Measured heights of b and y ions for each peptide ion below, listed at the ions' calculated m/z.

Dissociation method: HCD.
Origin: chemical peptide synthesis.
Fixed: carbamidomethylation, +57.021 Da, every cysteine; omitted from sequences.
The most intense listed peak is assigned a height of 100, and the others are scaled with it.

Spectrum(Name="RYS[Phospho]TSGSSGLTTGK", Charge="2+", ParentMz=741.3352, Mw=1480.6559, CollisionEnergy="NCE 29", peaks=[(147.113, 31, "y1"), (204.134, 71, "y2"), (305.182, 100, "y3"), (320.172, 47, "b2"), (406.230, 68, "y4"), (576.335, 15, "y6"), (589.248, 8, "b11++"), (663.367, 10, "y7"), (750.399, 11, "y8"), (807.421, 18, "y9"), (894.453, 24, "y10"), (963.357, 20, "b9"), (995.500, 62, "y11"), (1076.441, 49, "b10"), (1162.499, 22, "y12"), (1177.489, 9, "b11"), (1335.558, 12, "b13")])

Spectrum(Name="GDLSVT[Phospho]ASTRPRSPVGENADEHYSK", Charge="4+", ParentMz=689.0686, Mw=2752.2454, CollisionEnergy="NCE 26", peaks=[(147.113, 8, "y1"), (173.056, 10, "b2"), (234.145, 7, "y2"), (267.637, 4, "y4++"), (286.140, 15, "b3"), (332.158, 6, "y5++"), (373.172, 6, "b4"), (389.672, 4, "y6++"), (397.208, 10, "y3"), (425.190, 6, "y7++"), (482.212, 11, "y8++"), (534.267, 7, "y4"), (562.601, 5, "y15+++"), (648.317, 8, "y17+++"), (661.317, 5, "b12++"), (663.310, 11, "y5"), (677.328, 15, "y18+++"), (701.007, 16, "y19+++"), (753.359, 5, "b14++"), (761.345, 13, "y20+++"), (778.337, 23, "y6"), (786.355, 4, "b22+++"), (794.368, 13, "y21+++"), (802.893, 7, "b15++"), (823.378, 100, "y22+++"), (831.404, 14, "b16++"), (840.710, 6, "b23+++"), (849.374, 13, "y7"), (861.073, 42, "y23+++"), (895.925, 30, "b17++"), (952.947, 18, "b18++"), (963.417, 7, "y8"), (1110.500, 5, "b21++")])

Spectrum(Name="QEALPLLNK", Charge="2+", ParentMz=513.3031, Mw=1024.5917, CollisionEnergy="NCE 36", peaks=[(147.113, 15, "y1"), (258.108, 11, "b2"), (261.156, 49, "y2"), (292.692, 12, "y5++"), (329.146, 11, "b3"), (374.240, 33, "y3"), (442.230, 2, "b4"), (487.324, 12, "y4"), (584.377, 100, "y5"), (697.461, 7, "y6"), (768.498, 11, "y7"), (879.493, 1, "b8"), (897.540, 2, "y8")])

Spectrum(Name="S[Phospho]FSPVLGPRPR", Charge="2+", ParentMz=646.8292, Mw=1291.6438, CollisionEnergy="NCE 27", peaks=[(175.119, 3, "y1"), (272.172, 13, "y2"), (291.677, 4, "y5++"), (315.074, 2, "b2"), (348.219, 13, "y6++"), (402.106, 4, "b3"), (446.280, 80, "y8++"), (489.796, 57, "y9++"), (525.326, 4, "y4"), (563.330, 100, "y10++"), (582.347, 24, "y5"), (695.431, 11, "y6"), (794.500, 2, "y7"), (891.552, 9, "y8"), (1021.487, 3, "b9")])

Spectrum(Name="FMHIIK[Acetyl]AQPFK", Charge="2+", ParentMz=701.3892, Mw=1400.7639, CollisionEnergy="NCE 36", peaks=[(147.113, 23, "y1"), (294.181, 23, "y2"), (391.234, 84, "y3"), (406.728, 5, "b6++"), (416.175, 100, "b3"), (442.247, 4, "b7++"), (506.276, 1, "b8++"), (519.293, 3, "y4"), (529.259, 27, "b4"), (562.335, 17, "y9++"), (590.330, 15, "y5"), (627.855, 2, "y10++"), (642.343, 13, "b5"), (760.435, 21, "y6"), (812.449, 15, "b6"), (873.519, 45, "y7"), (883.486, 10, "b7"), (986.603, 24, "y8"), (1011.544, 6, "b8"), (1123.662, 7, "y9")])

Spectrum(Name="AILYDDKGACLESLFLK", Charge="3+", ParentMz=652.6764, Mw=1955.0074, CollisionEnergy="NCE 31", peaks=[(147.113, 26, "y1"), (185.128, 95, "b2"), (260.197, 35, "y2"), (298.213, 18, "b3"), (407.265, 21, "y3"), (520.349, 6, "y4"), (607.381, 22, "y5"), (633.350, 26, "y11++"), (690.863, 33, "y12++"), (736.424, 19, "y6"), (748.377, 55, "y13++"), (829.908, 79, "y14++"), (849.508, 11, "y7"), (886.450, 100, "y15++"), (947.483, 2, "b9"), (1009.539, 14, "y8"), (1080.576, 10, "y9"), (1137.597, 43, "y10"), (1265.692, 5, "y11")])

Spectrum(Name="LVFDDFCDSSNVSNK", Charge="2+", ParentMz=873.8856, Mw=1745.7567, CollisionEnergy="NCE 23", peaks=[(147.113, 4, "y1"), (213.160, 40, "b2"), (261.156, 10, "y2"), (348.188, 48, "y3"), (360.228, 8, "b3"), (447.256, 8, "y4"), (475.255, 9, "b4"), (561.299, 7, "y5"), (579.248, 1, "y10++"), (590.282, 13, "b5"), (636.762, 2, "y11++"), (648.331, 9, "y6"), (735.363, 14, "y7"), (737.350, 8, "b6"), (767.809, 100, "y13++"), (817.344, 9, "y14++"), (850.390, 22, "y8"), (897.381, 4, "b7"), (1010.421, 43, "y9"), (1012.408, 6, "b8"), (1099.440, 3, "b9"), (1157.489, 22, "y10"), (1186.472, 2, "b10"), (1272.516, 21, "y11"), (1300.515, 3, "b11"), (1387.543, 31, "y12"), (1399.583, 15, "b12"), (1486.615, 3, "b13"), (1534.611, 45, "y13"), (1600.658, 1, "b14")])

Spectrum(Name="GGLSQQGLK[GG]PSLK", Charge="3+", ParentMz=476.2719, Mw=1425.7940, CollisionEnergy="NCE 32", peaks=[(115.050, 11, "b2"), (147.113, 12, "y1"), (222.644, 3, "y4++"), (228.134, 7, "b3"), (260.197, 7, "y2"), (315.166, 3, "b4"), (343.713, 5, "y5++"), (347.229, 7, "y3"), (400.255, 3, "y6++"), (428.766, 2, "y7++"), (443.225, 2, "b5"), (444.282, 100, "y4"), (492.795, 3, "y8++"), (556.825, 1, "y9++"), (600.341, 6, "y10++"), (656.883, 1, "y11++"), (686.420, 27, "y5"), (741.389, 1, "b8"), (799.504, 7, "y6"), (856.525, 35, "y7"), (984.584, 15, "y8")])

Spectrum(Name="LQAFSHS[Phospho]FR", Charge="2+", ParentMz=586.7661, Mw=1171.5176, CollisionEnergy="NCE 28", peaks=[(175.119, 9, "y1"), (242.150, 100, "b2"), (313.187, 47, "b3"), (322.187, 31, "y2"), (357.142, 3, "y5++"), (430.676, 4, "y6++"), (460.255, 5, "b4"), (466.195, 31, "y7++"), (489.186, 8, "y3"), (530.224, 18, "y8++"), (547.287, 8, "b5"), (626.245, 7, "y4"), (684.346, 3, "b6"), (713.277, 27, "y5"), (860.345, 28, "y6"), (931.382, 89, "y7")])